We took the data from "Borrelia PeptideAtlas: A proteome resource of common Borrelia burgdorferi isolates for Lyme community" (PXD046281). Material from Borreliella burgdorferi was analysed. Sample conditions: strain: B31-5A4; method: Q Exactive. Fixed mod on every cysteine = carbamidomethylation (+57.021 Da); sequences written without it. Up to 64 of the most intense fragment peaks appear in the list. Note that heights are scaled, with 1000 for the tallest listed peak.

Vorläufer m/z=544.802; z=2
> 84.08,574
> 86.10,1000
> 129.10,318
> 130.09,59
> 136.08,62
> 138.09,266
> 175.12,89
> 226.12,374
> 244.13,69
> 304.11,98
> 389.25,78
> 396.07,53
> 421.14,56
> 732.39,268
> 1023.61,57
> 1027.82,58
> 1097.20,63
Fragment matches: -
Peptide: no confident match
Neutral mass: 1087.589 Da